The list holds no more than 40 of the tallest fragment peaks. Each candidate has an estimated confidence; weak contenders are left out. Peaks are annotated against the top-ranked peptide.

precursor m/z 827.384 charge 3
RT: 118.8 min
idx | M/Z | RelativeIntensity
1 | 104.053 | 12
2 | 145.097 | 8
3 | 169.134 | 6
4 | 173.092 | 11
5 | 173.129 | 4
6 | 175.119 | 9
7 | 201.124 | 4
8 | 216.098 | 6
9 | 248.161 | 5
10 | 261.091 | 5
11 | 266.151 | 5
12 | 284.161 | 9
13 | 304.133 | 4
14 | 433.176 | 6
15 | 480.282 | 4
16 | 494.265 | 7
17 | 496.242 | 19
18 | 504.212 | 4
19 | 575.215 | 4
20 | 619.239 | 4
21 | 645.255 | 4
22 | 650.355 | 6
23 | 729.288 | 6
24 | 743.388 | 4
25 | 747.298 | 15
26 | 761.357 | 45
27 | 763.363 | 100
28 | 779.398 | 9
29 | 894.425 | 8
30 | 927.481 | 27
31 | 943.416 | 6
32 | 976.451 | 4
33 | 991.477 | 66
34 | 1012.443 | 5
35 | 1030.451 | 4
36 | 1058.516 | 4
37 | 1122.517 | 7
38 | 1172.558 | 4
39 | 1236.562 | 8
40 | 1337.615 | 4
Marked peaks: y2+ (248.16); y4+ (494.27); y6+ (650.36); y7+ (779.40); y8+ (894.43); y9+ (991.48); y9++ (496.24); y10+ (1122.52); y11+ (1236.56); y12+ (1337.62); b2+ (173.09); b3+ (304.13); b4+ (433.18); b5+ (504.21); b6+ (619.24); b7+ (747.30); b9+ (943.42); b10+ (1030.45); y9-CH4SO+ (927.48); y10-CH4SO+ (1058.52); y11-CH4SO+ (1172.56); b7-H2O+ (729.29); b10-H2O+ (1012.44); a2+ (145.10); internal SL-CO (173.13); internal SL (201.12); internal TN (216.10); internal ME (261.09); internal PVS-H2O (266.15); internal PVS (284.16); internal PDEGVM(ox) (645.26); Imm-M (104.05)
Candidate sequences:
  TAMEADQPVSLTNMPDEGVM(ox)VTK (0.99)
Mods: oxidation on M20 | Formula: C102H170N26O39S3 | Theoretical neutral mass: 2479.1281 Da | Explained intensity: 63% | Source protein: Interleukin-1 receptor antagonist protein (IL1RN, P18510) | Location: 148-170 | Species: Homo sapiens

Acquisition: Sample: Homo sapiens. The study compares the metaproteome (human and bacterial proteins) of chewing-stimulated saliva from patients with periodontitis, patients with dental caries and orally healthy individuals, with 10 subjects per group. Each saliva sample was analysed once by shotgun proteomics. Sample conditions: material: stimulated saliva; extract: LysC and trypsin digest; method: nano-LC C18 reversed phase, Q Exactive HF, top12 DDA HCD. Fragmentation | HCD.